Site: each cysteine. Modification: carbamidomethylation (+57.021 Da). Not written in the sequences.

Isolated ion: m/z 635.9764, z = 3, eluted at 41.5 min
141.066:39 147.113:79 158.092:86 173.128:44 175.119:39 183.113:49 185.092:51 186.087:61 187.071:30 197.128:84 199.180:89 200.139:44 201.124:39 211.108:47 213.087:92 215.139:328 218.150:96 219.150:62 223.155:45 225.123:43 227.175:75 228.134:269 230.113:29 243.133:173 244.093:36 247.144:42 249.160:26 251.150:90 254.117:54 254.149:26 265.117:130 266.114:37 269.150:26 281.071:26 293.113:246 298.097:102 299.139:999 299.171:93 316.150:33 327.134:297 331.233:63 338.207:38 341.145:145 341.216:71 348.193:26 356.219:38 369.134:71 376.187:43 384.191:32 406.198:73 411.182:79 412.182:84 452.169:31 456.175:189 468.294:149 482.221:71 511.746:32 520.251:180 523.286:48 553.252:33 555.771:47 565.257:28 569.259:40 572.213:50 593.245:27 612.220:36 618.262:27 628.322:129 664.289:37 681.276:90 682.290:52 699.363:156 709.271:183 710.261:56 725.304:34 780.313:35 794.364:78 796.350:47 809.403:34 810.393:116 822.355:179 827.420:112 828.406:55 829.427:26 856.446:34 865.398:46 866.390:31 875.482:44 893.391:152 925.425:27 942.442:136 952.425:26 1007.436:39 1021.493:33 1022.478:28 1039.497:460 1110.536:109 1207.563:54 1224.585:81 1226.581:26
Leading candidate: YYEILNAPDQACHLAK (0.99)
Modifications: only the fixed ones
Molecular formula: C85H128N22O26S
Calculated monoisotopic mass: 1904.9091 Da
Intensity explained: 75%
Cleavages seen: 14 of 15
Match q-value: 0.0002
Neutral mass: 1904.907 Da
Order not shown by the fragments: none
Fragment assignments:
147.113,y1
218.150,y2
331.233,y3
468.294,y4
628.322,y5
699.363,y6
827.420,y7
942.442,y8
1039.497,y9
520.251,y9^2+
1110.536,y10
555.771,y10^2+
1224.585,y11
327.134,b2
456.175,b3
569.259,b4
1207.563,b10
200.139,y2-18
201.124,y2-17
810.393,y7-17
925.425,y8-17
1021.493,y9-18
1022.478,y9-17
299.139,a2
158.092,internal-NA-28
185.092,internal-PD-28
186.087,internal-NA
199.180,internal-IL-28
213.087,internal-PD
215.139,internal-EI-28
223.155,internal-HL-28
225.123,internal-EI-18
227.175,internal-IL
228.134,internal-LN
243.133,internal-EI
244.093,internal-DQ
251.150,internal-HL
265.117,internal-YE-28
293.113,internal-YE
298.097,internal-CH
299.171,internal-LNA
338.207,internal-EIL-18
341.145,internal-PDQ
341.216,internal-ILN
356.219,internal-EIL
369.134,internal-ACH
406.198,internal-YEI
411.182,internal-CHL
412.182,internal-APDQ
482.221,internal-ACHL
572.213,internal-PDQAC
709.271,internal-PDQACH

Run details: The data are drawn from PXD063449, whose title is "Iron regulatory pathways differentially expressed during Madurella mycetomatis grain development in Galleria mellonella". Sampled organism(s): Madurella mycetomatis. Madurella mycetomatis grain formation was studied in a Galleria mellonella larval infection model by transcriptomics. Sample conditions: strain: MM55; material: mycelia; treatment: iron limitation; time: 7 days; medium: iron-deplete yeast nitrogen base with glucose and glutamine, pH 6.5; extract: SDS lysate, FASP tryptic digest. Enzyme: trypsin. MS instrument: Q Exactive | fragmentation: HCD.